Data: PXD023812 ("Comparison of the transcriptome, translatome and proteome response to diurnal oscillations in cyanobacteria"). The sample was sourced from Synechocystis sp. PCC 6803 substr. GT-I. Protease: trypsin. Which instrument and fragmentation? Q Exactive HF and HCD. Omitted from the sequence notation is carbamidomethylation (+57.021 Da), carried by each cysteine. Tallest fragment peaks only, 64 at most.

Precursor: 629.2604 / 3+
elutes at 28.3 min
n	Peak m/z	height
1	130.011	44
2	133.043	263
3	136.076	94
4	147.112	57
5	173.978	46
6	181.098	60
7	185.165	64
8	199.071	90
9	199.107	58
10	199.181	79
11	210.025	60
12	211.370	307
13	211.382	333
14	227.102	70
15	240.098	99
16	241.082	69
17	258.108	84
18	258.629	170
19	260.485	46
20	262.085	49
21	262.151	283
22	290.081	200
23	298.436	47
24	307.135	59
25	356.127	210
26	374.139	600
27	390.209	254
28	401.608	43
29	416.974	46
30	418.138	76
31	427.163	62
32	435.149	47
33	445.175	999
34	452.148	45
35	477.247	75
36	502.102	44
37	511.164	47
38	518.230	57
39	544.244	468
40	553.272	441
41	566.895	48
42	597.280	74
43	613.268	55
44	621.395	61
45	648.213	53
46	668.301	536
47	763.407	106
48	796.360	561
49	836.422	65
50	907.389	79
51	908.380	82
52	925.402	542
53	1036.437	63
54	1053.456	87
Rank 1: [Delta:H(2)C(2)]-EAM[Oxidation]AVCEQEQDYQSR
Probability: 0.90
Close rivals: n/a
Modified residues: an acetaldehyde adduct on the N-terminus and oxidation on M3
Theoretical neutral mass: 1884.7618 Da
Intensity explained: 73%
Fragment matches: imm. C(cam) at 133.043, imm. Y at 136.076, a2 at 199.107, b2 at 227.102, internal-EQ-H2O at 240.098, internal-EQ at 258.108, internal-CE-CO at 262.085, y2 at 262.151, internal-CE at 290.081, b3-H2O at 356.127, b3 at 374.139, y3 at 390.209, internal-CEQ at 418.138, b4-H2O at 427.163, b4 at 445.175, y8-H2O²⁺ at 518.230, b5 at 544.244, y4 at 553.272, y5 at 668.301, y6 at 796.360, y7-H2O at 907.389, y7-NH3 at 908.380, y7 at 925.402, y8-NH3 at 1036.437, y8 at 1053.456